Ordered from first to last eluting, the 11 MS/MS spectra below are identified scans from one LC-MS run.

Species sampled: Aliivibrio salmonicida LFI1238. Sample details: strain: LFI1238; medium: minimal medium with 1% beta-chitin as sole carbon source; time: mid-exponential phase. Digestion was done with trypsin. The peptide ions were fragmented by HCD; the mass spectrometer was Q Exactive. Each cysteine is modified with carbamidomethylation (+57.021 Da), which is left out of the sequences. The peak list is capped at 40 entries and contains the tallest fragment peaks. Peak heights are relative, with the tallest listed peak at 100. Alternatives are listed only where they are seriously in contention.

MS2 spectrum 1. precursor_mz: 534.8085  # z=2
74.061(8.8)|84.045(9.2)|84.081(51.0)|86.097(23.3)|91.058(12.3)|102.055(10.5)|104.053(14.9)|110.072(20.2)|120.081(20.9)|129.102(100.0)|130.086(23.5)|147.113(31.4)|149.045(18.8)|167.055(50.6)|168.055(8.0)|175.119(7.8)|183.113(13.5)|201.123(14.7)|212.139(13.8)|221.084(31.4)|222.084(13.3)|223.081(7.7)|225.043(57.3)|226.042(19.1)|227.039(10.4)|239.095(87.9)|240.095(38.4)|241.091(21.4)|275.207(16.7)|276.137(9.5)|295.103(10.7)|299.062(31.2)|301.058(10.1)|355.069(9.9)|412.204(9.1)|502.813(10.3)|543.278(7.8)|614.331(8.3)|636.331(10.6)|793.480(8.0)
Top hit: M[Oxidation]KYELIKK [0.90]
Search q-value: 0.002; Protein match: Queuine tRNA-ribosyltransferase (tgt, B6EK65)
Marked peaks:
* 129.102 = y1-18
* 84.081 = K-17 immonium
* 147.113 = y1
* 130.086 = y1-17
* 86.097 = L/I immonium
* 275.207 = y2
* 104.053 = M immonium
* 212.139 = b2-64
* 102.055 = E immonium
* 502.813 = precursor-64^2
* 276.137 = b2
* 84.045 = E-18 immonium
* 793.480 = y6

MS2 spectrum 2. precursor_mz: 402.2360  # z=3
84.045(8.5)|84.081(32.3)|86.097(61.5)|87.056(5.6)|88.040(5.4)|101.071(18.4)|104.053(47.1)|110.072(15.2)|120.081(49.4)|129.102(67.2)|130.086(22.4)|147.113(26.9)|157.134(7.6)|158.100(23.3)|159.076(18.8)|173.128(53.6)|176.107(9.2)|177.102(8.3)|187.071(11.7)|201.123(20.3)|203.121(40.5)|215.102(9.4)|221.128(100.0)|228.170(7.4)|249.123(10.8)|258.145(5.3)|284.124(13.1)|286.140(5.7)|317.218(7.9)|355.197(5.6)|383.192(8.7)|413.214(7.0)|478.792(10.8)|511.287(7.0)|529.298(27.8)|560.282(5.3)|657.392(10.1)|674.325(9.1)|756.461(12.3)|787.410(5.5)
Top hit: TFSIVKPDAVK [0.99]
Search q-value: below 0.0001; Protein match: Nucleoside diphosphate kinase (ndk, B6EGY3)
Marked peaks:
* 221.128 = a2
* 129.102 = y1-18
* 86.097 = L/I immonium
* 173.128 = int(SI-28)
* 120.081 = F immonium
* 84.081 = K-17 immonium
* 529.298 = y5
* 147.113 = y1
* 130.086 = y1-17
* 201.123 = int(SI)
* 159.076 = int(DA-28)
* 284.124 = int(PDA)
* 756.461 = y7
* 187.071 = int(DA)
* 478.792 = y9^2
* 249.123 = b2
* 657.392 = y6
* 383.192 = int(PDAV)
* 317.218 = y3
* 228.170 = y2-18
* 511.287 = y5-18
* 286.140 = int(DAV)
* 88.040 = D immonium
Likely interfering peptide: MVDALNFHEK (3+), giving y3 413.214, y4 560.282, y5 674.325, y6 787.410

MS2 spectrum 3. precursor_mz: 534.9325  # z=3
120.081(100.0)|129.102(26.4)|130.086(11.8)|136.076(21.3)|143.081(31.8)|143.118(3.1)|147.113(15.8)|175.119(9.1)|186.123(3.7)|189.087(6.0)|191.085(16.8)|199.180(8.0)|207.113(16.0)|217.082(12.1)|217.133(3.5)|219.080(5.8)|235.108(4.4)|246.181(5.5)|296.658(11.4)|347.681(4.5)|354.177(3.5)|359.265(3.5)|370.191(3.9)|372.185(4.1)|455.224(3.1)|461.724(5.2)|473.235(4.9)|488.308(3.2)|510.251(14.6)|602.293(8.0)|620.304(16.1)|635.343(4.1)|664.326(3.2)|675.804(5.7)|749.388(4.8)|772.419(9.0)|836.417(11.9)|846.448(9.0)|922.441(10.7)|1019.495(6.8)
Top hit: GGKETFFSNM[Oxidation]ELVK [0.99]
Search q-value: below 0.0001; Protein match: Gamma-glutamyl phosphate reductase (proA, B6EIF2)
Marked peaks:
* 120.081 = F immonium
* 129.102 = y1-18
* 620.304 = b6
* 207.113 = int(FS-28)
* 147.113 = y1
* 836.417 = y7
* 130.086 = y1-17
* 772.419 = y7-64
* 602.293 = b6-18
* 246.181 = y2
* 473.235 = b5
* 749.388 = y6
* 235.108 = int(FS)
* 635.343 = y5
* 372.185 = b4
* 186.123 = int(GK)
* 354.177 = b4-18
* 359.265 = y3
* 488.308 = y4
* 455.224 = b5-18

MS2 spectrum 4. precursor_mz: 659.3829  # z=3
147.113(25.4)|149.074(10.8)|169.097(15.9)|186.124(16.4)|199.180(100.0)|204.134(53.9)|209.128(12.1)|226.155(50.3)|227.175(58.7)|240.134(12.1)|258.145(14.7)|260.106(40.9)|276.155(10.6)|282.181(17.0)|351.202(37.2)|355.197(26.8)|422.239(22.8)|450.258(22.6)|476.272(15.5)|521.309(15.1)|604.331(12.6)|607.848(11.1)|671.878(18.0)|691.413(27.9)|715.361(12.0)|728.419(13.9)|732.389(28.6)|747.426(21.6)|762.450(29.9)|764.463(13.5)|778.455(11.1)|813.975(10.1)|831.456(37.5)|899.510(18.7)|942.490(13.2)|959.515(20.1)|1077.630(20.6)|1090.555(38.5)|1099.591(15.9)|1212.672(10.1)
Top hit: KPKEPAILAEHAGIVAFGK [0.98]
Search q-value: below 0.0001; Protein match: DNA-directed RNA polymerase subunit beta' (rpoC, B6ENR2)
Marked peaks:
* 199.180 = int(IL-28)
* 227.175 = int(IL)
* 204.134 = y2
* 226.155 = b2
* 351.202 = y3
* 762.450 = y8
* 691.413 = y7
* 355.197 = int(PKE)
* 147.113 = y1
* 422.239 = y4
* 450.258 = y9^2
* 747.426 = y15^2
* 1077.630 = b10
* 899.510 = y9
* 671.878 = b13^2
* 282.181 = int(PAI)
* 186.124 = y2-18
* 169.097 = int(PA)
* 1099.591 = y11
* 521.309 = y5
* 258.145 = int(KE)
* 728.419 = b14^2
* 764.463 = b7
* 240.134 = int(KE-18)
* 209.128 = b2-17
* 607.848 = b11^2
* 1212.672 = y12

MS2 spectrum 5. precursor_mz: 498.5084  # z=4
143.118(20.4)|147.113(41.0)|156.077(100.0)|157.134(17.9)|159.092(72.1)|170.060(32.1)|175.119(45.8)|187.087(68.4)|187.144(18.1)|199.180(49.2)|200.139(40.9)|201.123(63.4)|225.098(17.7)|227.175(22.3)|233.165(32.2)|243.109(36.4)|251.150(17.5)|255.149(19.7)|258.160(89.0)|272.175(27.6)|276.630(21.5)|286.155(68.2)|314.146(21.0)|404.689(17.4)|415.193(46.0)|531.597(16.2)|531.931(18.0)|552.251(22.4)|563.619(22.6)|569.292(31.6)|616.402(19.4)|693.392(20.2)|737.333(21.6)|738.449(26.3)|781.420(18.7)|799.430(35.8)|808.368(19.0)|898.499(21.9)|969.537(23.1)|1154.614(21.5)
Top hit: VWLAERLESVAANHTASH [0.99]
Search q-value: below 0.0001; Protein match: CopG family transcriptional regulator (VSAL_I1640, B6EME1)
Marked peaks:
* 156.077 = y1
* 258.160 = a2
* 159.092 = W immonium
* 286.155 = b2
* 415.193 = y4
* 243.109 = y2
* 569.292 = y16^3
* 552.251 = y5
* 737.333 = y7
* 276.630 = y5^2
* 314.146 = y3
* 808.368 = y8
* 531.931 = y15^3 iso1
* 225.098 = y2-18
* 404.689 = y8^2
* 531.597 = y15^3

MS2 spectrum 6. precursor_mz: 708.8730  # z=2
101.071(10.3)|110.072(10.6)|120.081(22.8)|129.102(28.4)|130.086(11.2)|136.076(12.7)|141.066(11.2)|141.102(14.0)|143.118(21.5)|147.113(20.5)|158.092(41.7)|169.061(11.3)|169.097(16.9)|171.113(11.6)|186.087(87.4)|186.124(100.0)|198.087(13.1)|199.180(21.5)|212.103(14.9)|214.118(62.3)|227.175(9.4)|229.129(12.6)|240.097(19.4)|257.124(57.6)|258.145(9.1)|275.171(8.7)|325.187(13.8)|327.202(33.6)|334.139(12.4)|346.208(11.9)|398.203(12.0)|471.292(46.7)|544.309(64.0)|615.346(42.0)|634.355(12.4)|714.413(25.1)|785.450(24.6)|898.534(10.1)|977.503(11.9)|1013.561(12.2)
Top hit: NAAFDLAVAPTAQK [0.90]
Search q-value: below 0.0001; Protein match: Gamma-glutamyl phosphate reductase (proA, B6EIF2)
Marked peaks:
* 186.087 = b2
* 544.309 = y5
* 257.124 = b3
* 615.346 = y6
* 158.092 = a2
* 129.102 = y1-18
* 714.413 = y7
* 785.450 = y8
* 120.081 = F immonium
* 143.118 = int(AV-28)
* 147.113 = y1
* 240.097 = b3-17
* 169.097 = int(AP)
* 141.102 = int(AP-28)
* 229.129 = a3
* 334.139 = int(AFD)
* 1013.561 = y10
* 398.203 = int(PTAQ)
* 346.208 = y3
* 171.113 = int(AV)
* 169.061 = b2-17
* 130.086 = y1-17
* 101.071 = Q immonium
* 898.534 = y9
* 258.145 = y2-17
* 275.171 = y2

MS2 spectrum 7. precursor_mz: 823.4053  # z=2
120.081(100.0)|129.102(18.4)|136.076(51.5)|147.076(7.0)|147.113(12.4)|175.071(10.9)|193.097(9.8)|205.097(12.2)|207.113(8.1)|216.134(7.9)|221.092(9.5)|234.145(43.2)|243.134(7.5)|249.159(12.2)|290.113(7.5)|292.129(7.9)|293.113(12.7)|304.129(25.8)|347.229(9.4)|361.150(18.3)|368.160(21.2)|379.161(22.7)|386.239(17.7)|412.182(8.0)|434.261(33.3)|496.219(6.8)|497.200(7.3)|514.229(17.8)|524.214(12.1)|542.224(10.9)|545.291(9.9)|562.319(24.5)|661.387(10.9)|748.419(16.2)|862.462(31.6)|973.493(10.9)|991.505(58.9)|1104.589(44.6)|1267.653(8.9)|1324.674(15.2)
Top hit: SSFGYIENSVQSISK [0.99]
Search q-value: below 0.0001; Protein match: Methyl-accepting chemotaxis protein (VSAL_I1636, B6EMD7)
Marked peaks:
* 120.081 = F immonium
* 991.505 = y9
* 136.076 = Y immonium
* 1104.589 = y10
* 234.145 = y2
* 434.261 = y4
* 862.462 = y8
* 304.129 = b3-18
* 562.319 = y5
* 379.161 = b4
* 368.160 = int(FGY)
* 129.102 = y1-18
* 361.150 = b4-18
* 514.229 = a5
* 748.419 = y7
* 1324.674 = y12
* 147.113 = y1
* 205.097 = int(FG)
* 524.214 = b5-18
* 175.071 = b2
* 542.224 = b5
* 661.387 = y6
* 973.493 = y9-18
* 545.291 = y5-17
* 193.097 = int(GY-28)
* 221.092 = int(GY)
* 347.229 = y3
* 1267.653 = y11
* 216.134 = y2-18
* 292.129 = int(SFG)
* 243.134 = int(IE)
* 147.076 = a2

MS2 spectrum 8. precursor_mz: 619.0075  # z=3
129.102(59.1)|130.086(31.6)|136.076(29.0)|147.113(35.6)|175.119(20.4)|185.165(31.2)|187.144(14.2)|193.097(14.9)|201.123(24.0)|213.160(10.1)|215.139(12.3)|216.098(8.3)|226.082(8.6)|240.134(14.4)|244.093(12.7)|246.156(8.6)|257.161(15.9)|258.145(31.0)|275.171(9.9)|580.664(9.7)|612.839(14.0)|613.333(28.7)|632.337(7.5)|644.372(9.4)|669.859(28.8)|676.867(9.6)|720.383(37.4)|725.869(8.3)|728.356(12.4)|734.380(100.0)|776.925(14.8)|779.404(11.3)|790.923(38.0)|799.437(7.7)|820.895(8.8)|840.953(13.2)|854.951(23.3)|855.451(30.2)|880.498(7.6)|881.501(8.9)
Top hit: DLDRIDRNILNELQK [0.99]
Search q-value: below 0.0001; Protein match: Leucine-responsive regulatory protein (lrp, B6ENN1)
Marked peaks:
* 734.380 = b12^2
* 129.102 = y1-18
* 790.923 = b13^2
* 147.113 = y1
* 130.086 = y1-17
* 258.145 = y2-17
* 855.451 = b14^2 iso1
* 669.859 = b11^2
* 613.333 = b5
* 201.123 = a2
* 854.951 = b14^2
* 257.161 = y2-18
* 612.839 = b10^2
* 244.093 = int(NE)
* 728.356 = b6
* 275.171 = y2
* 580.664 = y14^3
* 226.082 = int(NE-18)
* 216.098 = int(NE-28)
* 725.869 = b12-17^2

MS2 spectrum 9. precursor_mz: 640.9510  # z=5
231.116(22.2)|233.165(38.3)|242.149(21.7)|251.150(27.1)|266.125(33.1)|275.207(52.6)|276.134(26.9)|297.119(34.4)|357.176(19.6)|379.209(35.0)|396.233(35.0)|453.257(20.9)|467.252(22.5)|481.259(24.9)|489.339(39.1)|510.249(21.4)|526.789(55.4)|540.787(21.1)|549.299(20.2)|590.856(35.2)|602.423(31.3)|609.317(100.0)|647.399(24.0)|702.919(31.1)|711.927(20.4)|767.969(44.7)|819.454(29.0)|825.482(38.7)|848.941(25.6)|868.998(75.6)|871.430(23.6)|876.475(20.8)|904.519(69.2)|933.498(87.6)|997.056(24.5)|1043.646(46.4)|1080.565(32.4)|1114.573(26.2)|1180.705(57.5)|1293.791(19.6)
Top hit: VMIHQPLGGFQGQASDIQIHAQEILTIKK [0.99]
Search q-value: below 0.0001; Protein match: ATP-dependent Clp protease proteolytic subunit (clpP, B6EHK3)
Marked peaks:
* 609.317 = b5
* 933.498 = b9
* 868.998 = y15^2
* 904.519 = y16^2
* 1180.705 = y10
* 275.207 = y2
* 1043.646 = y9
* 767.969 = y13^2
* 489.339 = y4
* 825.482 = y14^2
* 590.856 = y10^2
* 379.209 = int(IHQ)
* 266.125 = int(HQ)
* 1080.565 = b10
* 602.423 = y5
* 702.919 = y12-17^2
* 819.454 = b7
* 251.150 = int(IH)
* 276.134 = int(FQ)
* 481.259 = b4
* 997.056 = y18^2
* 647.399 = y11^2
* 467.252 = b9^2
* 231.116 = b2
* 242.149 = int(IQ)
* 510.249 = int(MIHQ)
* 540.787 = b10^2
* 876.475 = b8
* 357.176 = int(DIQ)
* 1293.791 = y11

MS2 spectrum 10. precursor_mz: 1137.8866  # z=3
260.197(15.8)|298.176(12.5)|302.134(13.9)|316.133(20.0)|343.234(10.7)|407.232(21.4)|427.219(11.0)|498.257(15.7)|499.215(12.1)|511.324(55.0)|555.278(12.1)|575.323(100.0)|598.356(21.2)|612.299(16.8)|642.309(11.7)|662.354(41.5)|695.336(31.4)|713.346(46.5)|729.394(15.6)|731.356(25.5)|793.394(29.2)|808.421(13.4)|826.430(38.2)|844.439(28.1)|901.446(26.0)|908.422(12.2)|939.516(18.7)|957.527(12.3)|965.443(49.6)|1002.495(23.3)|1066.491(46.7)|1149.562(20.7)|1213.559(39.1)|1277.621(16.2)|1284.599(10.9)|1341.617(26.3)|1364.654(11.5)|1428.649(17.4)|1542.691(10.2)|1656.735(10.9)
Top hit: TLTEAGSAIILGAQNSDLNNSGAFTGDMSPAM[Oxidation]LK [0.99]
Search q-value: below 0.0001; Protein match: Triosephosphate isomerase (tpiA, B6EPI8)
Marked peaks:
* 575.323 = y5
* 511.324 = y5-64
* 965.443 = y9
* 1066.491 = y10
* 713.346 = b8-18
* 662.354 = y6
* 1213.559 = y11
* 826.430 = b9-18
* 793.394 = y7
* 844.439 = b9
* 1341.617 = y13
* 901.446 = y9-64
* 731.356 = b8
* 1002.495 = y10-64
* 407.232 = y3
* 598.356 = y6-64
* 1149.562 = y11-64
* 316.133 = int(MSP)
* 939.516 = b10-18
* 1428.649 = y14
* 1277.621 = y13-64
* 260.197 = y2
* 498.257 = b5-18
* 729.394 = y7-64
* 302.134 = int(TEA)
* 298.176 = b3-18
* 957.527 = b10
* 908.422 = y8
* 555.278 = b6-18
* 642.309 = b7-18
* 1364.654 = y14-64
* 427.219 = b4-18
* 1284.599 = y12
* 1656.735 = y16
* 343.234 = y3-64
* 1542.691 = y15

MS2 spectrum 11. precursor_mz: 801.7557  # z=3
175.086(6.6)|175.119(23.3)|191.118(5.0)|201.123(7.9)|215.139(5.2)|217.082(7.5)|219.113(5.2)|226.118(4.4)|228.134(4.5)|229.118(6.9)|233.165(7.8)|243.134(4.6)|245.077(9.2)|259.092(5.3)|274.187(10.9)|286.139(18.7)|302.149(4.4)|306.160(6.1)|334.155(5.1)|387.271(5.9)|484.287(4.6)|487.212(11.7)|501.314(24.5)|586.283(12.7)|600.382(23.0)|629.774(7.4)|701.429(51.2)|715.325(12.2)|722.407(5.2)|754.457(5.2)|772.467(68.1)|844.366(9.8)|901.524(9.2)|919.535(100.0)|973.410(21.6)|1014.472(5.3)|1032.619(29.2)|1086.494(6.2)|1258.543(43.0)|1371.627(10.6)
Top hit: DENKVEEELGDLLFATVNLVR [0.99]
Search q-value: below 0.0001; Protein match: Nucleoside triphosphate pyrophosphohydrolase (VSAL_I2516, B6EKM0)
Marked peaks:
* 919.535 = y8
* 772.467 = y7
* 701.429 = y6
* 1258.543 = b11
* 1032.619 = y9
* 501.314 = y4
* 175.119 = y1
* 600.382 = y5
* 973.410 = b8
* 286.139 = int(LGD)
* 586.283 = b5
* 715.325 = b6
* 487.212 = b4
* 274.187 = y2
* 1371.627 = b12
* 844.366 = b7
* 245.077 = b2
* 901.524 = y8-18
* 201.123 = int(TV)
* 217.082 = a2
* 629.774 = b11^2
* 229.118 = int(VE)
* 1086.494 = b9
* 387.271 = y3
* 259.092 = int(EE)
* 215.139 = int(EL-28)
* 754.457 = y7-18
* 219.113 = int(FA)
* 191.118 = int(FA-28)
* 243.134 = int(EL)
* 484.287 = y4-17
* 228.134 = int(NL)